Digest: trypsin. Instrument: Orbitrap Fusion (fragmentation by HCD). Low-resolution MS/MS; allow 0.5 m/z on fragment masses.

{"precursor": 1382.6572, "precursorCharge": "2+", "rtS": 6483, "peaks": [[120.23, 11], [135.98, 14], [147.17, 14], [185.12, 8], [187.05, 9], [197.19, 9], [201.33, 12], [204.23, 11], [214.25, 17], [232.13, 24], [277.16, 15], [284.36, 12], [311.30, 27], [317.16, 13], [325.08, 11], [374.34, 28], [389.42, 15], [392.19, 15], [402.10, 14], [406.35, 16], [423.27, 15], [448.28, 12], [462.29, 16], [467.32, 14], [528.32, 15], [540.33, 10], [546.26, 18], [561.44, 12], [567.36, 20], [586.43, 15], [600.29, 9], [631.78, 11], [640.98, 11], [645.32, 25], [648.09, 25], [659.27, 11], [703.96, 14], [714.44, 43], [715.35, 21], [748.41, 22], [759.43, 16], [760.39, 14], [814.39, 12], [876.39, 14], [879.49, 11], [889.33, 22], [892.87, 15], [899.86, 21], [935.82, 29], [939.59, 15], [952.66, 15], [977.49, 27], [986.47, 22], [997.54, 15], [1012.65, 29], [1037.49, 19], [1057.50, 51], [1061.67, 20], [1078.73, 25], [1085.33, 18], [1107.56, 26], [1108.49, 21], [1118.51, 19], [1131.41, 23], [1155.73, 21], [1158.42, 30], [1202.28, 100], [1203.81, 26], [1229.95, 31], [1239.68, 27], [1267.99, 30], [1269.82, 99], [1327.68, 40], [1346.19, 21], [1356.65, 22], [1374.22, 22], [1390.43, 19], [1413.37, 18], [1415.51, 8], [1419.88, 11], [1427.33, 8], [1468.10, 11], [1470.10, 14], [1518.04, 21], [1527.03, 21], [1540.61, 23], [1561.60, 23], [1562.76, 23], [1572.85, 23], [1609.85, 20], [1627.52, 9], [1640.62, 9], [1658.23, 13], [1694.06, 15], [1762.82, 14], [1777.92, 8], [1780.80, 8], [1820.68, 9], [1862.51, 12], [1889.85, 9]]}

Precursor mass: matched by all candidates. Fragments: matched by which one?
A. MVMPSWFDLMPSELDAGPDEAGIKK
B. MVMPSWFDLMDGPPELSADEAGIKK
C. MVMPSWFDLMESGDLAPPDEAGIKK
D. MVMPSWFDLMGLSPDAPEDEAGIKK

D; MVMPSWFDLMGLSPDAPEDEAGIKK.

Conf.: confident, 99%
Ions assigned:
- 147.17: y1
- 645.32: y6
- 889.33: y8
- 986.47: y9
- 1057.50: y10
- 1269.82: y12
- 1356.65: y13
- 1202.28: y22(2+)
- 546.26: b5
- 879.49: b7
- 1107.56: b9
- 528.32: b5-H2O
- 714.44: b6-H2O
- 120.23: immonium F
- 715.35: b6-H2O M+1
- 1108.49: b9 M+1